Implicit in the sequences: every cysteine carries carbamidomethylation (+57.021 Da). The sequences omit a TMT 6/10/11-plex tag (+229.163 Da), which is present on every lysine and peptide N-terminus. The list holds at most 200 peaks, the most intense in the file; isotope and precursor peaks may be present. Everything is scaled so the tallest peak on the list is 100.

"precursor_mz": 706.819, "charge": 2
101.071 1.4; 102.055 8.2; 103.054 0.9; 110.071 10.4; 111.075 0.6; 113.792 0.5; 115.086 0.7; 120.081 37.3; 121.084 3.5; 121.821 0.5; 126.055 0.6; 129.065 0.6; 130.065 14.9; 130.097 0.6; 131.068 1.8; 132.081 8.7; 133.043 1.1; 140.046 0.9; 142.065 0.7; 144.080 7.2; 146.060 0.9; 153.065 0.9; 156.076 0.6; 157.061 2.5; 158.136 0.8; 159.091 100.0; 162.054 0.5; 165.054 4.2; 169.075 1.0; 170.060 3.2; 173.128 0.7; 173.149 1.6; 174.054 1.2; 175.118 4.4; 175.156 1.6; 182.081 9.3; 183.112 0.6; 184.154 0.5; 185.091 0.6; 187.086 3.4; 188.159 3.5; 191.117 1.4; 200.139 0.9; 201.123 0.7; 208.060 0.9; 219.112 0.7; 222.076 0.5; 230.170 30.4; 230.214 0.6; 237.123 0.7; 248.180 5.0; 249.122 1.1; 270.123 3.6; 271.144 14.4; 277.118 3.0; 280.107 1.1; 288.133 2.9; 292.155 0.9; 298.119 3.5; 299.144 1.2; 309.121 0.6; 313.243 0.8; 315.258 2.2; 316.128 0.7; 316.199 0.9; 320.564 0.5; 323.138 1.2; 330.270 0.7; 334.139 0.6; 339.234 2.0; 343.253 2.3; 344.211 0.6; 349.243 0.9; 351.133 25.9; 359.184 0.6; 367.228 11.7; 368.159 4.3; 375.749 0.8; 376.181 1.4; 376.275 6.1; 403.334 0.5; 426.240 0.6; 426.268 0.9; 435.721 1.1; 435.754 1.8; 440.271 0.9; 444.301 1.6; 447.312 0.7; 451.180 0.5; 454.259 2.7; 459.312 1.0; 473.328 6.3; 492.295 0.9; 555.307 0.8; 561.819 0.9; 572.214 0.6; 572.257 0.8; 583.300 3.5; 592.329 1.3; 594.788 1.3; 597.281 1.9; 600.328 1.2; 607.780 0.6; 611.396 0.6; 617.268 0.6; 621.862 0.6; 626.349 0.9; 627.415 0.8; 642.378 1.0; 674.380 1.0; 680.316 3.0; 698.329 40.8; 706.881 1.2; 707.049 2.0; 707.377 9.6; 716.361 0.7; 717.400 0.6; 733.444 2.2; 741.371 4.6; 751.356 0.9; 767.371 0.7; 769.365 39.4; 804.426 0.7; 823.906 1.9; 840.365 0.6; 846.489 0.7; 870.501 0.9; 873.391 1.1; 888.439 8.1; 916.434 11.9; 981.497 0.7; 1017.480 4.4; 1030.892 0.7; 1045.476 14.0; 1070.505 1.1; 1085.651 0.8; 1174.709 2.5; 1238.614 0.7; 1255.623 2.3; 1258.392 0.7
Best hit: HSEDAFEWY [99%]
Modified residues: only the fixed ones
Elemental formula: C63[13C]4H86N13[15N]O20
Monoisotopic mass: 1411.6247 Da
Explained intensity: 64%
Protein match: UspA domain-containing protein (NEMVEDRAFT_v1g236573, A7RRQ2)
Residues: 21-29
Protein's organism: Nematostella vectensis
Neutral mass: 1411.623 Da
Termini: one end was not made by the enzyme
Fragment matches: 182.081 [y(1)], 368.159 [y(2)], 367.228 [b(1)], 454.259 [b(2)], 583.300 [b(3)], 698.329 [b(4)], 769.365 [b(5)], 916.434 [b(6)], 1045.476 [b(7)], 680.316 [b(4)-H2O], 751.356 [b(5)-H2O], 376.181 [b(5)-H2O^2], 339.234 [a(1)], 426.268 [a(2)], 555.307 [a(3)], 741.371 [a(5)], 888.439 [a(6)], 1017.480 [a(7)], 191.117 [internal-AF-CO], 219.112 [internal-AF], 249.122 [internal-FE-CO], 277.118 [internal-FE], 288.133 [internal-EW-CO], 298.119 [internal-EW-H2O], 316.128 [internal-EW], 334.139 [internal-DAF], 102.055 [immonium E], 110.071 [immonium H], 120.081 [immonium F], 159.091 [immonium W], 230.170 [tag ion], 111.075 [immonium H isotope], 121.084 [immonium F isotope]

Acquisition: Species sampled: Nematostella vectensis. Experimental condition: material: decellularized mesoglea (extracellular matrix). Protease: trypsin. Instrument = Q Exactive.